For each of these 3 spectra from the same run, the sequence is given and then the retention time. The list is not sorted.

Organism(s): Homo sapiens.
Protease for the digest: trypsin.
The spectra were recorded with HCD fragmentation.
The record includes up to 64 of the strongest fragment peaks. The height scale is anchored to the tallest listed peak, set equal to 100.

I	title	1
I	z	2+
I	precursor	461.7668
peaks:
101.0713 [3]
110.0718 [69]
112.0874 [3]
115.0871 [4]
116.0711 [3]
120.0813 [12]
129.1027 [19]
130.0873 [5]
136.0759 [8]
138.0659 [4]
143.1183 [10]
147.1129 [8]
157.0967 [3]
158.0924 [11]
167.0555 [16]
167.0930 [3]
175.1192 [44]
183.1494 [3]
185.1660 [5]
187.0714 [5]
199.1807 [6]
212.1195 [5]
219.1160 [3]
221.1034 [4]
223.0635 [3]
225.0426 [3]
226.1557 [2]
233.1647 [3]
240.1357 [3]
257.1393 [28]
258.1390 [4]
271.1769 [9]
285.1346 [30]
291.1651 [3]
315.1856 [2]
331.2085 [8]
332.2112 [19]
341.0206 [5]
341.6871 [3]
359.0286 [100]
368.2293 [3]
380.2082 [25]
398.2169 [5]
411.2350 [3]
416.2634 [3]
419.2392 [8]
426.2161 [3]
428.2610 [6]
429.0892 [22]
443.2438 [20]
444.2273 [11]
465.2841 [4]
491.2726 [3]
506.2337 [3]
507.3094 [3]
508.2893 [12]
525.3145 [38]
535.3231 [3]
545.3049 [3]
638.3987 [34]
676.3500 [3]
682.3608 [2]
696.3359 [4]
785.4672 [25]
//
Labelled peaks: Imm-H (110.0718); Imm-R-NH3 (112.0874); Imm-F (120.0813); GV-CO internal (129.1027); GV internal (157.0967); y1-NH3 (158.0924); y1 (175.1192); a2 (257.1393); b2 (285.1346); y3 (331.2085); b3-H2O (380.2082); b3 (398.2169); y4-NH3 (411.2350); y4 (428.2610); y5-NH3 (508.2893); y5 (525.3145); y6 (638.3987); y7 (785.4672)
Potential peptides:
1. HFLPPGVR (99%)
Retention time: 33.7 min

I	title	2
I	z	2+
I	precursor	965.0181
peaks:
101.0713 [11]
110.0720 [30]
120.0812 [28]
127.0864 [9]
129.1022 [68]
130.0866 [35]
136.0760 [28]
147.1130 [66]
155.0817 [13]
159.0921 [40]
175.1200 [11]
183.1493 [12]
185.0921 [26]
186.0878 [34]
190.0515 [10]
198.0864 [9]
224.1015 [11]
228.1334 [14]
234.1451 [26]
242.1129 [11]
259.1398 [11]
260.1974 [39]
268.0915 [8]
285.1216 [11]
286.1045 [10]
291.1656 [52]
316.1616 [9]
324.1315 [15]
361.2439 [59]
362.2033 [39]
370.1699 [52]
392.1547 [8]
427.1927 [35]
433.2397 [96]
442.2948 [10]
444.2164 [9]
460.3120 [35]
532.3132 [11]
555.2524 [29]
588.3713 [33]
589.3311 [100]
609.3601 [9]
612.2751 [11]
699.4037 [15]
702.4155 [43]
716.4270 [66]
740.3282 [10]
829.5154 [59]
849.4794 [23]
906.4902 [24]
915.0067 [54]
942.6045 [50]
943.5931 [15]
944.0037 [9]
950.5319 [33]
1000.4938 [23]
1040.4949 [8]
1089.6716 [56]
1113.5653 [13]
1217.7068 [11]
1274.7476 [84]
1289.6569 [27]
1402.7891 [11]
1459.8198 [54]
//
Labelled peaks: Imm-Q (101.0713); Imm-F (120.0812); y1-H2O (129.1022); y1-NH3 (130.0866); y1 (147.1130); PS internal (185.0921); GQ internal (186.0878); b2 (198.0864); PSG-H2O internal (224.1015); QV internal (228.1334); PSG internal (242.1129); y2 (260.1974); b3 (285.1216); b4-H2O (324.1315); y3 (361.2439); PSGQ internal (370.1699); PSGQG internal (427.1927); y4-H2O (442.2948); y4 (460.3120); PSGQGQ internal (555.2524); y5 (588.3713); y10++ (609.3601); y6-NH3 (699.4037); y6 (716.4270); y7 (829.5154); y17-NH3++ (906.4902); y17++ (915.0067); y8 (942.6045); y9 (1089.6716); y10 (1217.7068); y11 (1274.7476); y12 (1402.7891); y13 (1459.8198)
Potential peptides:
1. [Carbamyl]-GPSGQGQGQFLIQQVTLK (99%)
Retention time: 77.0 min

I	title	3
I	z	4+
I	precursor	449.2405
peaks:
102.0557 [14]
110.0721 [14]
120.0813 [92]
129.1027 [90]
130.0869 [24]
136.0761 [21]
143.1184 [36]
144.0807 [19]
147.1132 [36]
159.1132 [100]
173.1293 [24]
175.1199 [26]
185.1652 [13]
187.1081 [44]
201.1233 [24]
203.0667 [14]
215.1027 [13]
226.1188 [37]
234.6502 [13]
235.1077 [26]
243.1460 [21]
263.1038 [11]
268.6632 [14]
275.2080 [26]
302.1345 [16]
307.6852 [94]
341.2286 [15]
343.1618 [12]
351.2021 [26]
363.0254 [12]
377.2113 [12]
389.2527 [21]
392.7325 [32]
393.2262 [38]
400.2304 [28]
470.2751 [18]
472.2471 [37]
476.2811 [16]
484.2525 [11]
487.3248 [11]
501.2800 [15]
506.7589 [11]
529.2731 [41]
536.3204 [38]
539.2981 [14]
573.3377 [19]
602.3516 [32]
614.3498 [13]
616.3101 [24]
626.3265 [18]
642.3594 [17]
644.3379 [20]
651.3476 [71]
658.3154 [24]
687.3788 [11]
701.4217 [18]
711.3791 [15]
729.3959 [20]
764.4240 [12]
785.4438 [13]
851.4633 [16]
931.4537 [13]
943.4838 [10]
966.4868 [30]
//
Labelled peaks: Imm-E (102.0557); Imm-F (120.0813); y1-H2O (129.1027); y1-NH3 (130.0869); y1 (147.1132); y4++ (268.6632); y2 (275.2080); SVD internal (302.1345); y3 (389.2527); b3 (400.2304); b8++ (472.2471); a4 (501.2800); b9-H2O++ (506.7589); b4 (529.2731); y4 (536.3204); b5 (642.3594); y5 (651.3476); b6-H2O (711.3791); b6 (729.3959); y6 (764.4240); y7 (851.4633); b8 (943.4838); y8 (966.4868)
Potential peptides:
1. RKDEISVDSLDFNKK (99%)
Retention time: 41.0 min